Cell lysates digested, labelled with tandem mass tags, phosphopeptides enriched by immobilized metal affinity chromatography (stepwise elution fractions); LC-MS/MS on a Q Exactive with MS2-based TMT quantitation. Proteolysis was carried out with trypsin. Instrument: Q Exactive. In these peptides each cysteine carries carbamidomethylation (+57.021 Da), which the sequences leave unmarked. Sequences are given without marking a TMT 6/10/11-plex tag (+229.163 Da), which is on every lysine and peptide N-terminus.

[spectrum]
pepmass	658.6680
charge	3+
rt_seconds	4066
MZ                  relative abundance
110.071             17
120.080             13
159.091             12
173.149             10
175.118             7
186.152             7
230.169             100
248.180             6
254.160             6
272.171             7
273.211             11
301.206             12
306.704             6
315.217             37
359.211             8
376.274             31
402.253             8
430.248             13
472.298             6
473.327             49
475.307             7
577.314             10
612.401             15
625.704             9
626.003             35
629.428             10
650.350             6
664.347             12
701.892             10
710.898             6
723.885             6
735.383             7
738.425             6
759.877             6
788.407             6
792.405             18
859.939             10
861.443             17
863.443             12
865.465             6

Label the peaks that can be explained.
y1 +K at 376.274; y3 +PR at 629.428; y3++ at 315.217; b1 +A at 301.206; b2 +E at 430.248; b3 +F at 577.314; b4 +S at 664.347; b5 +A at 735.383; b6 +G at 792.405; b7 +A at 863.443; y3-NH3 at 612.401; y3-NH3++ at 306.704; y10-H3PO4++ at 650.350; y11-H3PO4++ at 723.885; y12-H3PO4++ at 788.407; a1 at 273.211; a2 at 402.253; prec-H3PO4+++ at 626.003; int PR at 254.160; Imm-F at 120.080; Imm-W at 159.091; tag ion at 230.169

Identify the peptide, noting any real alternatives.
AEFSAGAWS(+79.97)EPRK
How sure: 99%
Other contenders: -

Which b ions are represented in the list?
b1, b2, b3, b4, b5, b6 and b7.

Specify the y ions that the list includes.
y1 and y3.

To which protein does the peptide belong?
ADP-ribosylation factor-like protein 6-interacting protein 6 (ARL6IP6, Q8N6S5), residues 57 to 69.

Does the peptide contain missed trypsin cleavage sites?
1 (after R12).